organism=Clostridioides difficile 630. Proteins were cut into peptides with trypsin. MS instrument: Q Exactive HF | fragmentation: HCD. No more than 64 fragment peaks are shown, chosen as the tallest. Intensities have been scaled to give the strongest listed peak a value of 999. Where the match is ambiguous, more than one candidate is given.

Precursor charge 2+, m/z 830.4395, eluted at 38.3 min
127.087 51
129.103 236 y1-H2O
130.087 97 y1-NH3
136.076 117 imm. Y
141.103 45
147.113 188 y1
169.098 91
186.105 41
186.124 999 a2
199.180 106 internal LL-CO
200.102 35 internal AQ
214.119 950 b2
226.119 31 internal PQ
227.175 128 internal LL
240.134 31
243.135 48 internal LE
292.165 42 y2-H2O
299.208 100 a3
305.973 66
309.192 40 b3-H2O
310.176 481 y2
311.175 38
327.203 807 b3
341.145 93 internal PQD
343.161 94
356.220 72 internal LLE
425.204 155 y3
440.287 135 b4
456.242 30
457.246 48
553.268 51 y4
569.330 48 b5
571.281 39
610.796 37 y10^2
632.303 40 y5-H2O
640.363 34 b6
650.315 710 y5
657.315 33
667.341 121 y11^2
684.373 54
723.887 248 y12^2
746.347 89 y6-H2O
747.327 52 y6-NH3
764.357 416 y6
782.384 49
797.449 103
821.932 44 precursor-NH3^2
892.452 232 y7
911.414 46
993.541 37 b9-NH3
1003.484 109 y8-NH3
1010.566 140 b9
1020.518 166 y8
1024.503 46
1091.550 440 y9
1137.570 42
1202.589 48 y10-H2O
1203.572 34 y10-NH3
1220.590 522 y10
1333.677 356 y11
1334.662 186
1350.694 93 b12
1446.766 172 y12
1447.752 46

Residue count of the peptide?
Its length is 14 residues.

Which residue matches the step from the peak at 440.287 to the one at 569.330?
A gap of 129.043 fits glutamate (E), residue mass 129.043.

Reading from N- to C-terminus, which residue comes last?
Lysine, i.e. K.

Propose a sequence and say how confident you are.
1. NVLLEAQKNPQDYK, near certain